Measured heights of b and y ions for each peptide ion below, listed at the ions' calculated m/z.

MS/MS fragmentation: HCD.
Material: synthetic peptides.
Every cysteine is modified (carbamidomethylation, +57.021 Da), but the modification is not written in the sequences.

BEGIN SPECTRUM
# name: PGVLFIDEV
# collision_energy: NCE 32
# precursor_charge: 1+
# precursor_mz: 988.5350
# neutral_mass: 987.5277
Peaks
> 155.081; 28 b2
> 247.129; 2 y2
> 254.150; 100 b3
> 362.156; 4 y3
> 367.234; 66 b4
> 475.240; 3 y4
> 514.302; 88 b5
> 622.308; 4 y5
> 627.386; 22 b6
> 735.392; 2 y6
> 742.413; 24 b7
> 871.456; 8 b8
END SPECTRUM

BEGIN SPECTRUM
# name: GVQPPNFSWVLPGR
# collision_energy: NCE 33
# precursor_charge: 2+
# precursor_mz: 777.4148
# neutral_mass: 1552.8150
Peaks
> 157.097; 8 b2
> 175.119; 2 y1
> 285.156; 6 b3
> 329.193; 23 y3
> 382.208; 1 b4
> 442.277; 9 y4
> 541.346; 5 y5
> 586.814; 7 y10²⁺
> 635.341; 100 y11²⁺
> 727.425; 5 y6
> 814.457; 8 y7
> 961.525; 4 y8
> 1075.568; 3 y9
> 1172.621; 13 y10
> 1269.674; 30 y11
END SPECTRUM

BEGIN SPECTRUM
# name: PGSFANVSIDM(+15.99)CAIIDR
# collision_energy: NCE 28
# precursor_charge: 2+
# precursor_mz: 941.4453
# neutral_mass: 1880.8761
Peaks
> 155.081; 5 b2
> 175.119; 25 y1
> 242.114; 13 b3
> 290.146; 15 y2
> 389.182; 10 b4
> 403.230; 28 y3
> 460.219; 18 b5
> 516.314; 8 y4
> 574.262; 23 b6
> 673.330; 54 b7
> 747.382; 8 y6
> 760.362; 4 b8
> 873.446; 10 b9
> 894.417; 22 y7
> 988.473; 9 b10
> 1009.444; 36 y8
> 1122.528; 19 y9
> 1209.560; 100 y10
> 1308.629; 22 y11
> 1422.672; 22 y12
> 1479.661; 4 b14
> 1493.709; 9 y13
> 1640.777; 3 y14
END SPECTRUM

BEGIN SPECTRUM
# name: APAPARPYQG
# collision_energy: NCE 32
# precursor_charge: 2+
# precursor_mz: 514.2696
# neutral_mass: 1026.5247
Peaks
> 169.097; 48 b2
> 204.098; 2 y2
> 240.134; 13 b3
> 337.187; 1 b4
> 394.706; 25 y7²⁺
> 430.225; 2 y8²⁺
> 464.214; 3 y4
> 478.751; 9 y9²⁺
> 620.315; 3 y5
> 691.352; 7 y6
> 788.405; 100 y7
> 824.441; 2 b8
> 859.442; 49 y8
> 956.495; 5 y9
END SPECTRUM

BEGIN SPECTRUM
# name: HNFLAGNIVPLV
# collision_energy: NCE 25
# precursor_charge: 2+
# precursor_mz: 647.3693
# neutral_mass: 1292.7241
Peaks
> 231.170; 4 y2
> 328.223; 100 y3
> 377.685; 2 b7²⁺
> 427.292; 3 y4
> 434.227; 7 b8²⁺
> 483.761; 7 b9²⁺
> 512.262; 2 b4
> 532.288; 3 b10²⁺
> 583.299; 2 b5
> 754.363; 6 b7
> 867.447; 14 b8
> 966.516; 69 b9
END SPECTRUM